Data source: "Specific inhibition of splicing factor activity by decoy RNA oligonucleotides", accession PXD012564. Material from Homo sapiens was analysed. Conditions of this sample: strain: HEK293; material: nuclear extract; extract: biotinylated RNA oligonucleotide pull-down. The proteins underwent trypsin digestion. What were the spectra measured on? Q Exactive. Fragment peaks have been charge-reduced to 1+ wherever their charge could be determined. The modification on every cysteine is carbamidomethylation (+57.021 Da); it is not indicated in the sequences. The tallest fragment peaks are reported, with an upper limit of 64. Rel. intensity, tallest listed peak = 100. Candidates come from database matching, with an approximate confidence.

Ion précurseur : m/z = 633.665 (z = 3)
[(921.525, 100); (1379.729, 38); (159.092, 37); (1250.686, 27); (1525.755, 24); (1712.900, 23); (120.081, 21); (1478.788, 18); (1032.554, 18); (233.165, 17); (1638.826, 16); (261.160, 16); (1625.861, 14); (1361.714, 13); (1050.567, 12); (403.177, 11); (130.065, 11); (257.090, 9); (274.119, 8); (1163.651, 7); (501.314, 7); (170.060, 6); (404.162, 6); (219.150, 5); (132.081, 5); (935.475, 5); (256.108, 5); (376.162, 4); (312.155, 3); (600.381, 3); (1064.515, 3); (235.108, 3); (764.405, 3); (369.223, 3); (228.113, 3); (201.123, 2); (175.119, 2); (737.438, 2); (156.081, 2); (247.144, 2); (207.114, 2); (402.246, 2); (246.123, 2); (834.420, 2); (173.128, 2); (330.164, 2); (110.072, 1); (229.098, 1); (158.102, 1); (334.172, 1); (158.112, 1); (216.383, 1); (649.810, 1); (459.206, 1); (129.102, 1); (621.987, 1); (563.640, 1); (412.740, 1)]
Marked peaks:
y1: 175.119
y3: 402.246
y4: 501.314
y5: 600.381
y6: 737.438
y6++: 369.223
y7++: 412.740
y8: 921.525
y9: 1050.567
y10: 1163.651
y11: 1250.686
y12: 1379.729
y13: 1478.788
y14: 1625.861
y15: 1712.900
b2: 274.119
y9-H2O: 1032.554
y12-H2O: 1361.714
b2-H2O: 256.108
b3-H2O: 403.177
a2: 246.123
internal SL-CO: 173.128
internal SL: 201.123
internal SF-CO: 207.114
internal FV-CO: 219.150
internal SF: 235.108
internal FV: 247.144
internal ESL-H2O: 312.155
internal ESL: 330.164
internal ESLE: 459.206
immonium H: 110.072
immonium F: 120.081
immonium W: 159.092
What it could be: {"WSFVESLEPSHVVQVR": "99%"}
Modified residues: none
Calculated monoisotopic mass: 1897.9686 Da
Explained intensity: 74%
Bond coverage: 14 of 15